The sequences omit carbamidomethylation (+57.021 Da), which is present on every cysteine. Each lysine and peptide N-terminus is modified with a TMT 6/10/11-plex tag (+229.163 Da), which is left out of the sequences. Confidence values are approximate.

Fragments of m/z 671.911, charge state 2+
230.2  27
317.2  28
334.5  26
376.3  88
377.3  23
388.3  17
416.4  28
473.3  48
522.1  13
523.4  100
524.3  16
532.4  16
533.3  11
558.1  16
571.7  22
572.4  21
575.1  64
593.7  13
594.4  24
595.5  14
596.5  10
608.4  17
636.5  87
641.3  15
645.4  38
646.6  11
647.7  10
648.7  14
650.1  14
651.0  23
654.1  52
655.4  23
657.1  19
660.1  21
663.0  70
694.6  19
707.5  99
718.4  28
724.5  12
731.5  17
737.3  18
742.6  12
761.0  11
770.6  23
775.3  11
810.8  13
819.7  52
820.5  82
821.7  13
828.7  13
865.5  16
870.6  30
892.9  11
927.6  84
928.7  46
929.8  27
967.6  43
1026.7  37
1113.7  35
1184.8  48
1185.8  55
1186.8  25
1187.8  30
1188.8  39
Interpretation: SVGYAIFK [high]
Modifications: only the fixed ones | Formula: C59[13C]8H105N11[15N]2O15 | Calculated monoisotopic mass: 1341.8062 Da | Intensity explained: 48% | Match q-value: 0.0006 | Protein: Nucleolar protein 58 (NOP58, Q9Y2X3) | Location: 8-15 | Taxon: Homo sapiens | Observed mass: 1341.807 Da | Termini: one end was not made by the enzyme | Stretches of unproven order: none
Peaks accounted for: 317.2 b(1), 376.3 y(1), 377.3 y(1) isotope, 388.3 a(2), 416.4 b(2), 473.3 b(3), 523.4 y(2), 524.3 y(2) isotope, 608.4 a(4), 636.5 y(3), 663.0 parent-H2O^2+, 707.5 y(4), 820.5 b(6), 821.7 b(6) isotope, 870.6 y(5), 927.6 y(6), 928.7 y(6) isotope, 967.6 b(7), 1026.7 y(7)

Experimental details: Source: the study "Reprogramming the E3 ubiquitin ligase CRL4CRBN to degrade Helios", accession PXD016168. The sample material stems from Homo sapiens. Sample conditions: run type: fraction series; strain: Jurkat; material: cells; health: T-cell acute lymphoblastic leukemia cell line; time: 4 hours; tmt channels: vehicle (DMSO) x3, ALV1 1 µM, ALV2 1 µM; fraction: 19. The digest was prepared with trypsin. Instrument = Orbitrap Fusion Lumos; fragmentation = CID. Expect fragment mass errors of up to 0.5 m/z.